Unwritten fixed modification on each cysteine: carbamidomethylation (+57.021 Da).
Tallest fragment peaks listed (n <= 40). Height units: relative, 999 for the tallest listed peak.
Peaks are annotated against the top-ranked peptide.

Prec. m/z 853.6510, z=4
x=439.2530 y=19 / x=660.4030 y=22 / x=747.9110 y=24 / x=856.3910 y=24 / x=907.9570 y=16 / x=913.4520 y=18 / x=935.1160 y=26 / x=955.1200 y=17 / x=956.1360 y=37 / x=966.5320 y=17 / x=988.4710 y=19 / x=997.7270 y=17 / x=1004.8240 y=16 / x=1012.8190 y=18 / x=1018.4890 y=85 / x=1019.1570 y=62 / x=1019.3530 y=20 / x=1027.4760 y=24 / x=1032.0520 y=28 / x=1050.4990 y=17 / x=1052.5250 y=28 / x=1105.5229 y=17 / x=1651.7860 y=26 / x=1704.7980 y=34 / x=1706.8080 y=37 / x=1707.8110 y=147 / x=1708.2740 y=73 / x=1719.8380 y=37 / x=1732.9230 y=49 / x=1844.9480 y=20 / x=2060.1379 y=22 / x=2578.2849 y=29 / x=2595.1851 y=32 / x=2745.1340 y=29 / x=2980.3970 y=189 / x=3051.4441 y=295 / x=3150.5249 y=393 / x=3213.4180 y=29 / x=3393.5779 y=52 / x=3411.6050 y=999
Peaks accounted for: 660.40 y6+, 966.53 y17++, 2060.14 y18+, 2578.28 y22+, 2980.40 y26+, 3051.44 y27+, 3150.52 y28+, 3411.61 prec+
Candidate: TCVADESAENCDKSLHTLFGDKLCTVATLR
Match confidence: 60%
Measured neutral mass: 3410.575 Da

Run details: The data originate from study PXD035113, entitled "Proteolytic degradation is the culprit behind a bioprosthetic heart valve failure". Organism of origin: Homo sapiens. The sample was digested using trypsin. MS/MS acquired on maXis.